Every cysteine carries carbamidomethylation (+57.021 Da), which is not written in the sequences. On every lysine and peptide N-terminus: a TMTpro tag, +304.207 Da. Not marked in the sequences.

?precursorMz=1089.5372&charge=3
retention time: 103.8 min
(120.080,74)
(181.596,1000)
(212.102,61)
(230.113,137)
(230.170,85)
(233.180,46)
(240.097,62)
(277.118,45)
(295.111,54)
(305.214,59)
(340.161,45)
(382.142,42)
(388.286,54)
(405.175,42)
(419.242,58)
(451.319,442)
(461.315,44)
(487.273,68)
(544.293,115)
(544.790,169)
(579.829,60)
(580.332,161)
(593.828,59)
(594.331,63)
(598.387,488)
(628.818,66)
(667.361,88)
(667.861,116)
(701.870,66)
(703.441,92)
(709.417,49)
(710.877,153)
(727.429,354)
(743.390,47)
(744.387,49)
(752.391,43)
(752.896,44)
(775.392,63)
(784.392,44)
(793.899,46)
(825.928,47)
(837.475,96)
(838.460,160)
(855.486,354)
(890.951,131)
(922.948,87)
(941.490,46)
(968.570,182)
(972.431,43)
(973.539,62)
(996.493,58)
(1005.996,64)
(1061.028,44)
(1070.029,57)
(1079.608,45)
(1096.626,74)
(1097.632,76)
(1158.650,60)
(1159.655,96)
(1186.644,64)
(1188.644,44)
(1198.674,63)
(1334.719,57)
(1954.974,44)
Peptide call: RIEGGSS(ph)NVFSM(ox)FEQTQIQEFK
Match probability: 70%
Alternatives: RIEGGS(ph)SNVFSM(ox)FEQTQIQEFK (25%)
The peaks do not settle the modification site.
Neutral mass: 3265.590 Da
Labelled peaks for the leading candidate: 120.080 = imm. F, 212.102 = int. QT-H2O, 230.113 = int. QT, 277.118 = int. FE, 295.111 = int. M(ox)F, 305.214 = whole tag, 382.142 = int. FSM(ox), 405.175 = int. FEQ, 419.242 = y4-H2O²⁺, 451.319 = y1, 461.315 = b1, 487.273 = b7-H3PO4²⁺, 544.293 = b8-H3PO4²⁺, 593.828 = b9-H3PO4²⁺, 594.331 = b9-H3PO4²⁺ iso1, 598.387 = y2, 667.361 = b10-H3PO4²⁺, 667.861 = b10-H3PO4²⁺ iso1, 703.441 = b3, 709.417 = y3-H2O, 710.877 = b11-H3PO4²⁺, 727.429 = y3, 784.392 = b12-H3PO4²⁺, 837.475 = y4-H2O, 838.460 = y4-NH3, 855.486 = y4, 968.570 = y5, 973.539 = b7-H3PO4, 1079.608 = y6-NH3, 1096.626 = y6, 1097.632 = y6 iso1, 1186.644 = b9-H3PO4

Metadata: This one is from Mus musculus. Sample details: strain: Collaborative Cross strains (mixed in multiplex); material: heart; treatment: fasted 6 hours; extract: Fe-NTA phosphopeptide enrichment; multiplexed samples: male and female mice of 58 Collaborative Cross strains plus pooled reference. Digestion was done with trypsin. The experiment used HCD for fragmentation.